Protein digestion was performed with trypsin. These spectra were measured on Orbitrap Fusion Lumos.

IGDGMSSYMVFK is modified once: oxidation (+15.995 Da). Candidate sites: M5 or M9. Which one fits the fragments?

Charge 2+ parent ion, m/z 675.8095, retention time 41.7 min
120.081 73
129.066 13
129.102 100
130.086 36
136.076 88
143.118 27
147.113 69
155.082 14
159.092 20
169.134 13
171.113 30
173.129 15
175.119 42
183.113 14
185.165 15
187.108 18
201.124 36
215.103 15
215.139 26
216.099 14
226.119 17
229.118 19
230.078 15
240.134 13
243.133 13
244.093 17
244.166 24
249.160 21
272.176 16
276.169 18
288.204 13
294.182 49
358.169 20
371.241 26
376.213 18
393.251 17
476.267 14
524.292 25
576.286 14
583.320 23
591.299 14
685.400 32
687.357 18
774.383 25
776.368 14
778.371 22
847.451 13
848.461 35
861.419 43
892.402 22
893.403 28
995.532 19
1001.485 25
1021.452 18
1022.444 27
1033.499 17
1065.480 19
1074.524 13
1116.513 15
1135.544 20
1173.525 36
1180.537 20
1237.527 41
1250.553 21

The answer is M5, corresponding to IGDGM[+15.9949]SSYMVFK. y4 at 524.292, y6 at 774.383 and y7 at 861.419 will fit M5 but will not fit M9.

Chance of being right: 99%
Peak assignments:
120.08	immonium F
129.10	y1-H2O
130.09	y1-NH3
136.08	immonium Y
143.12	a2
147.11	y1
171.11	b2
230.08	int GDG
276.17	y2-H2O
294.18	y2
393.25	y3
524.29	y4
687.36	y5
774.38	y6
861.42	y7
1001.49	y9-CH4SO
1065.48	y9
1116.51	y10-CH4SO
1173.53	y11-CH4SO
1237.53	y11